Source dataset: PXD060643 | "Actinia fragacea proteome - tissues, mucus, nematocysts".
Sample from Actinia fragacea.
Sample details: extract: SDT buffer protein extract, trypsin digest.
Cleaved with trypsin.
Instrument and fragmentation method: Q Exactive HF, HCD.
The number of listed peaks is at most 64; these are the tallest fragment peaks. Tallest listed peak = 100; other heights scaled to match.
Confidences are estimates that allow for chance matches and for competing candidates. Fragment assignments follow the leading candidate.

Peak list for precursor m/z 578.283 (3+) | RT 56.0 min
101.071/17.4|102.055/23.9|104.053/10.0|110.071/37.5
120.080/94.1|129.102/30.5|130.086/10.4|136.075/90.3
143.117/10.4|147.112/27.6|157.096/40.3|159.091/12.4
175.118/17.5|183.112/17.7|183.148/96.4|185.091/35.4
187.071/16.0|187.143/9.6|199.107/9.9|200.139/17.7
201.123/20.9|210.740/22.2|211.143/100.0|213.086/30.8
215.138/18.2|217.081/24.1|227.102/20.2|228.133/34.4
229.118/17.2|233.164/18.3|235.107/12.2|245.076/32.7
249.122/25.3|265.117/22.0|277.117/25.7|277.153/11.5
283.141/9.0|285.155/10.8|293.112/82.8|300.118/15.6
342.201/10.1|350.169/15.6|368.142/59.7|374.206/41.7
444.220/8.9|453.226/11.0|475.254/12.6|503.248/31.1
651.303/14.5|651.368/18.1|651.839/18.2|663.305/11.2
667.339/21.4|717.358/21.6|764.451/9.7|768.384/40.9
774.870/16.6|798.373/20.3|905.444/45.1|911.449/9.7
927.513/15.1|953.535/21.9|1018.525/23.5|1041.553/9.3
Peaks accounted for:
| m/z | ion |
|---|---|
| 136.075 | imm(Y) |
| 905.444 | y7+ |
| 768.384 | y6+ |
| 157.096 | a2+ |
| 110.071 | imm(H) |
| 185.091 | b2+ |
| 102.055 | imm(E) |
| 1018.525 | y8+ |
| 717.358 | y12++ |
| 667.339 | y5+ |
| 651.839 | y11++ |
| 175.118 | y1+ |
| 774.870 | y13++ |
| 300.118 | b3+ |
| 453.226 | y7++ |
| 285.155 | int GNI |
| 104.053 | imm(M) |
| 444.220 | y7-H2O++ |
Peptide matches:
1) SPDMGNILHTYESLR (very strong)
PTMs: none
Bond coverage: 8 of 14
Peptide ends: one end was not made by the enzyme
Stretches of unproven order: S1-P2, G5-I7, Y11-L14